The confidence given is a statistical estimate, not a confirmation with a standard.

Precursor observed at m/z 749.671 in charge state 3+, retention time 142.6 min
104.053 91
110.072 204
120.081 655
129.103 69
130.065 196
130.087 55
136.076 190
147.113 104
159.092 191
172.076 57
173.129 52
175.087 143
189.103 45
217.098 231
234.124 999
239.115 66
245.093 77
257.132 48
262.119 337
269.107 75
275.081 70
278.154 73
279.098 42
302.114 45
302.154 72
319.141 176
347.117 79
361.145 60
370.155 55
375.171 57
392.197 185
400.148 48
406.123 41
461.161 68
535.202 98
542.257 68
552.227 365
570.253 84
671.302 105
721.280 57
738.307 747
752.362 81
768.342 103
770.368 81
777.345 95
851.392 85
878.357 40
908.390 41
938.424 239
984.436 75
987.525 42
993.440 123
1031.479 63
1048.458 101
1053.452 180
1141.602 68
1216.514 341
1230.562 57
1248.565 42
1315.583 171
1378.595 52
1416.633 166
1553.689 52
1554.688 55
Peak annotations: y1 (147.113); y2 (278.154); y3 (392.197); y4 (552.227); y5 (738.307); y6 (851.392); y7 (938.424); y8 (1053.452); y9 (1216.514); y10 (1315.583); y11 (1416.633); y12 (1553.689); y12²⁺ (777.345); y14²⁺ (908.390); y16²⁺ (993.440); b2 (262.119); b3 (319.141); b9 (1031.479); y1-H2O (129.103); y1-NH3 (130.087); y3-NH3 (375.171); y4-NH3 (535.202); y5-NH3 (721.280); y5-NH3²⁺ (361.145); y12-H2O²⁺ (768.342); y16-H2O²⁺ (984.436); b2-NH3 (245.093); b3-NH3 (302.114); b12-H2O (1378.595); a2 (234.124); internal HT (239.115); internal MH (269.107); internal C(cam)N (275.081); internal YD (279.098); internal GLM (302.154); internal WC(cam) (347.117); internal MHT (370.155); internal MMH (400.148); internal C(cam)NM (406.123); internal WC(cam)N (461.161); imm. M (104.053); imm. H (110.072); imm. F (120.081); imm. Y (136.076); imm. W (159.092); y12 13C (1554.688)
Match: NFGLMMHTVYDSIWC(cam)NMK
Estimated probability: 99%
Chemical formula: C99H147N25O27S4; Theoretical neutral mass: 2245.9781 Da; Cleavages seen: 15 of 17; Observed mass: 2245.991 Da

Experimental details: organism=Homo sapiens. Digestion was done with trypsin. Fragmentation | HCD.